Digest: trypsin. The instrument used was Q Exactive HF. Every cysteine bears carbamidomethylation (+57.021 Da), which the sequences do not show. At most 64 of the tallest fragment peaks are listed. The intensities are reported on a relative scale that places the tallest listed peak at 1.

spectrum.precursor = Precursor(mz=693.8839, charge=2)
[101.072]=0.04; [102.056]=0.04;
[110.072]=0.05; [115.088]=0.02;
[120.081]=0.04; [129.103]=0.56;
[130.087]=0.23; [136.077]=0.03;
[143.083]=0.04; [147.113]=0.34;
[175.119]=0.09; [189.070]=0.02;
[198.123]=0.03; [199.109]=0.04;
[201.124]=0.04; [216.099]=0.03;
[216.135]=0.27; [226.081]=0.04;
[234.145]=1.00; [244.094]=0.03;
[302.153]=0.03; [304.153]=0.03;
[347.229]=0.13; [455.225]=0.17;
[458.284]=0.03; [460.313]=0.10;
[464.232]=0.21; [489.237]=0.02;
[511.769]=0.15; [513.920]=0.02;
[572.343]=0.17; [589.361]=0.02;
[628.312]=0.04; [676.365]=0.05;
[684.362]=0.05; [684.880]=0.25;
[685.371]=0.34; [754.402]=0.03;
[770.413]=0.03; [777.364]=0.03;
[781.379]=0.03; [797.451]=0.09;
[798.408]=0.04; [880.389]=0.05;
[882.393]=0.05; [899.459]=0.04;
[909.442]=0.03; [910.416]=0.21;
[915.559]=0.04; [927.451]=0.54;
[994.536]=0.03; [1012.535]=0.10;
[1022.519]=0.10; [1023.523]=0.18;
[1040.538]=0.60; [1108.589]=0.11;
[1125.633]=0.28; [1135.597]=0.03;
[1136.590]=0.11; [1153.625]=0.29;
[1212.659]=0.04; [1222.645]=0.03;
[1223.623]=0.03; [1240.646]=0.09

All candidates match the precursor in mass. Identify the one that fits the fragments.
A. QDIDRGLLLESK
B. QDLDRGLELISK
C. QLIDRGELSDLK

B

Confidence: firm
Explained peaks:
- 147.113: y1
- 234.145: y2
- 347.229: y3
- 460.313: y4
- 589.361: y5
- 915.559: y8
- 458.284: y8²⁺
- 572.343: y10²⁺
- 244.094: b2
- 628.312: b5
- 798.408: b7
- 927.451: b8
- 464.232: b8²⁺
- 1040.538: b9
- 1153.625: b10
- 1240.646: b11
- 129.103: y1-H2O
- 130.087: y1-NH3
- 216.135: y2-H2O
- 226.081: b2-H2O
- 781.379: b7-NH3
- 909.442: b8-H2O
- 910.416: b8-NH3
- 455.225: b8-H2O²⁺
- 1022.519: b9-H2O
- 1023.523: b9-NH3
- 511.769: b9-H2O²⁺
- 1135.597: b10-H2O
- 1136.590: b10-NH3
- 1222.645: b11-H2O
- 1223.623: b11-NH3
- 101.072: a1
- 216.099: a2
- 770.413: a7
- 899.459: a8
- 1125.633: a10
- 1212.659: a11
- 684.880: p-H2O²⁺
- 685.371: p-NH3²⁺
- 201.124: internal-IS
- 102.056: immonium E